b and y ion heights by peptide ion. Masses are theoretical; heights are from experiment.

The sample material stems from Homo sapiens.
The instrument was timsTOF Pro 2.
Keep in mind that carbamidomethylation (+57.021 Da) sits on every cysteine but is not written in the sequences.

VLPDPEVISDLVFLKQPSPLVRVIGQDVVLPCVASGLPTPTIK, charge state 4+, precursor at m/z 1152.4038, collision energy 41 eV
458.297 [1.00] [y4] | 656.398 [0.58] [y6]
670.866 [0.45] [y13²⁺] | 727.408 [0.61] [y14²⁺]
913.535 [0.50] [y9] | 984.572 [0.58] [y10]
1340.724 [0.47] [y13] | 1453.808 [0.58] [y14]
1471.331 [0.56] [y28²⁺]

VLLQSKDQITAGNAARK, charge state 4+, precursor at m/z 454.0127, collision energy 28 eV
303.214 [0.15] [y2] | 308.680 [0.49] [y6²⁺]
374.251 [0.29] [y3] | 394.722 [0.43] [y8²⁺]
445.288 [0.43] [y4] | 513.303 [0.30] [b9²⁺]
559.331 [0.73] [y5] | 572.807 [0.51] [y11²⁺]
599.346 [0.40] [b11²⁺] | 616.353 [1.00] [y6]
636.855 [0.33] [y12²⁺] | 680.371 [0.43] [y13²⁺]
687.390 [0.43] [y7] | 720.396 [0.43] [b14²⁺]
744.400 [0.77] [y14²⁺] | 788.437 [0.56] [y8]
800.942 [0.44] [y15²⁺] | 901.521 [0.11] [y9]
1029.580 [0.30] [y10] | 1144.607 [0.35] [y11]
1359.734 [0.22] [y13]

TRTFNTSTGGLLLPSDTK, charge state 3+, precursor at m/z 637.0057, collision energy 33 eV
248.160 [0.01] [y2] | 274.140 [0.16] [y5²⁺]
330.682 [0.17] [y6²⁺] | 359.204 [0.14] [b3]
361.185 [0.07] [b6²⁺] | 363.187 [0.22] [y3]
387.224 [0.01] [y7²⁺] | 404.701 [0.14] [b7²⁺]
450.219 [0.10] [y4] | 506.272 [0.17] [b4]
512.246 [0.16] [b10²⁺] | 547.272 [1.00] [y5]
568.788 [0.16] [b11²⁺] | 594.827 [0.18] [y12²⁺]
620.315 [0.29] [b5] | 625.330 [0.24] [b12²⁺]
660.356 [0.43] [y6] | 681.872 [0.17] [b13²⁺]
721.363 [0.20] [b6] | 730.399 [0.21] [b14²⁺]
773.440 [0.47] [y7] | 808.395 [0.23] [b7]
826.430 [0.10] [y16²⁺] | 831.428 [0.08] [b16²⁺]
886.524 [0.11] [y8] | 904.481 [0.11] [y17²⁺]
909.442 [0.13] [b8] | 943.546 [0.09] [y9]
966.464 [0.14] [b9] | 1000.567 [0.21] [y10]
1023.485 [0.33] [b10] | 1101.615 [0.09] [y11]
1136.569 [0.29] [b11] | 1188.647 [0.06] [y12]
1249.654 [0.14] [b12] | 1362.738 [0.06] [b13]

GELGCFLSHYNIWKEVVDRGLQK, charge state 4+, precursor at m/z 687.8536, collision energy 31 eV
300.155 [0.65] [b3] | 357.177 [0.60] [b4]
457.775 [0.59] [y8²⁺] | 517.208 [0.71] [b5]
522.296 [0.51] [y9²⁺] | 601.378 [1.00] [y5]
639.782 [0.40] [b11²⁺] | 679.383 [0.64] [y11²⁺]
716.405 [0.53] [y6] | 735.925 [0.43] [y12²⁺]
792.946 [0.52] [y13²⁺] | 874.478 [0.40] [y14²⁺]
914.542 [0.74] [y8] | 917.933 [0.55] [b15²⁺]
943.008 [0.57] [y15²⁺] | 986.524 [0.45] [y16²⁺]
1043.584 [0.56] [y9] | 1116.600 [0.33] [y18²⁺]
1278.557 [0.59] [b11]

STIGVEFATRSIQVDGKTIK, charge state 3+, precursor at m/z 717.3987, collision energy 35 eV
260.197 [0.31] [y2] | 359.193 [0.25] [b4]
361.245 [0.29] [y3] | 458.261 [0.47] [b5]
546.361 [0.37] [y5] | 587.304 [0.40] [b6]
631.841 [0.48] [b12²⁺] | 661.388 [0.17] [y6]
708.912 [0.30] [y13²⁺] | 760.456 [0.30] [y7]
782.446 [0.21] [y14²⁺] | 846.968 [0.86] [y15²⁺]
888.515 [0.29] [y8] | 896.502 [0.16] [y16²⁺]
925.013 [1.00] [y17²⁺] | 981.555 [0.18] [y18²⁺]
1001.599 [0.17] [y9] | 1002.542 [0.23] [b19²⁺]
1088.631 [0.27] [y10] | 1149.590 [0.28] [b11]

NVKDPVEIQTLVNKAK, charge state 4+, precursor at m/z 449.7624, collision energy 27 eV
342.214 [0.46] [b3] | 457.241 [0.99] [b4]
460.288 [0.41] [y4] | 507.819 [0.41] [y9²⁺]
554.293 [0.47] [b5] | 559.356 [1.00] [y5]
572.340 [0.40] [y10²⁺] | 619.343 [0.30] [b11²⁺]
653.362 [0.44] [b6] | 668.877 [0.49] [b12²⁺]
672.440 [0.44] [y6] | 773.488 [0.33] [y7]
782.404 [0.19] [b7] | 895.488 [0.12] [b8]
901.547 [0.29] [y8] | 1014.631 [0.25] [y9]
1143.673 [0.29] [y10]

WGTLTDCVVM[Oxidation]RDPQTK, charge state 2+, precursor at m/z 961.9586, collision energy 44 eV
376.219 [1.00] [y3] | 473.272 [0.55] [y4]
674.314 [0.06] [b6] | 990.504 [0.41] [y8]
1089.572 [0.47] [y9] | 1249.603 [0.37] [y10]
1364.630 [0.57] [y11] | 1450.645 [0.48] [b12]

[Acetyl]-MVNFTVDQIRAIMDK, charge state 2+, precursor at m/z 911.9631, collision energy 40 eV
262.140 [0.35] [y2] | 273.127 [0.52] [b2]
387.170 [1.00] [b3] | 393.180 [0.40] [y3]
506.264 [0.59] [y4] | 534.238 [0.84] [b4]
577.301 [0.35] [y5] | 635.286 [0.45] [b5]
733.403 [0.39] [y6] | 734.354 [0.50] [b6]
846.487 [0.45] [y7] | 849.381 [0.40] [b7]
974.545 [0.35] [y8] | 1089.572 [0.56] [y9]
1188.641 [0.33] [y10] | 1289.688 [0.43] [y11]
1430.746 [0.18] [b12] | 1550.800 [0.21] [y13]
1561.786 [0.11] [b13]